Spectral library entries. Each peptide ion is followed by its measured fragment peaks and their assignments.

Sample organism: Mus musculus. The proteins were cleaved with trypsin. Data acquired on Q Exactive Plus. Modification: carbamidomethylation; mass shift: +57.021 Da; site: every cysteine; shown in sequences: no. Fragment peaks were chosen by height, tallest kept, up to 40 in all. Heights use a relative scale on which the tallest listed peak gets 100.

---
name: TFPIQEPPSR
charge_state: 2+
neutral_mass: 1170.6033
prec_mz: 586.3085
masses: [84.045, 84.081, 86.097, 87.056, 101.071, 102.055, 104.053, 110.072, 120.081, 129.102, 130.086, 136.076, 147.113, 164.082, 175.119, 183.149, 185.056, 197.128, 211.144, 221.128, 235.118, 249.123, 275.126, 278.113, 295.144, 339.203, 357.175, 409.206, 413.779, 449.229, 456.257, 458.234, 462.247, 520.264, 701.396, 713.358, 800.341, 826.438, 894.442, 923.495]
heights: [17, 35, 100, 11, 16, 15, 10, 55, 38, 39, 21, 51, 30, 9, 20, 38, 10, 19, 16, 41, 8, 10, 13, 8, 17, 9, 9, 9, 10, 10, 44, 9, 8, 9, 17, 33, 9, 11, 9, 29]
ann: ["Imm-E-18", null, "Imm-L/I", null, "Imm-Q", "Imm-E", null, null, "Imm-F", null, null, null, null, null, "y1", null, null, null, null, "a2", null, "b2", null, null, null, "internal PIQ", null, null, null, null, "y4", null, "y8^2+", null, null, "y6", null, "y7", null, "y8"]
Confidence: 99%

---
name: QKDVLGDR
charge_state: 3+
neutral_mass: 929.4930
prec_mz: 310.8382
masses: [70.066, 72.081, 84.045, 84.081, 86.097, 101.071, 112.087, 116.071, 120.081, 129.102, 147.113, 158.093, 175.119, 187.108, 240.134, 268.141, 269.671, 288.203, 290.146, 330.140, 337.150, 347.167, 355.161, 362.205, 371.192, 372.188, 419.243, 423.224, 426.235, 440.249, 453.240, 454.230, 460.251, 468.250, 471.258, 509.265, 510.248, 516.260, 533.288, 559.324]
heights: [10, 31, 6, 43, 100, 4, 5, 7, 9, 19, 7, 8, 48, 3, 10, 7, 6, 2, 4, 5, 7, 87, 14, 5, 7, 5, 7, 6, 11, 7, 5, 15, 13, 2, 5, 7, 20, 6, 2, 4]
ann: [null, "Imm-V", "Imm-Q-17", "Imm-K-17", "Imm-L/I", "a1", "Imm-R-17", null, null, null, null, "y1-17", "y1", null, "b2-17", null, null, null, "y2", "y3-17", null, "y3", "b3-17", null, null, "b3", null, null, null, null, null, "b4-17", "y4", null, "b4", null, null, null, null, "y5"]
Confidence: 99%

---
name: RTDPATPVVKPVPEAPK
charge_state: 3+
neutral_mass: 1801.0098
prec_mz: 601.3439
masses: [129.102, 136.076, 147.076, 147.113, 169.133, 173.092, 175.119, 197.128, 201.087, 201.123, 217.081, 226.155, 228.170, 244.165, 249.123, 298.140, 315.203, 373.182, 494.261, 541.297, 599.355, 624.307, 642.319, 656.373, 720.414, 737.420, 745.406, 764.406, 785.410, 810.449, 832.398, 838.442, 845.447, 865.515, 909.514, 937.511, 964.583, 974.496, 1001.491, 1031.536]
heights: [100, 52, 13, 19, 16, 26, 31, 18, 22, 22, 13, 12, 12, 42, 10, 20, 14, 47, 17, 60, 12, 28, 43, 37, 18, 84, 20, 11, 29, 20, 11, 39, 11, 20, 24, 44, 17, 11, 31, 12]
ann: ["y1-18", null, null, "y1", "internal PV-28", "internal AT", null, "internal PV", "internal EA", null, "internal TD", "y2-18", "internal VK", "y2", null, "internal PEA", "y3", "b3", "internal PVPEA", "y5", null, "b6-18", "b6", null, null, "y7", null, null, null, "a8", null, "b8", null, "y8", "a9", "b9", "y9", null, null, null]
Confidence: 99%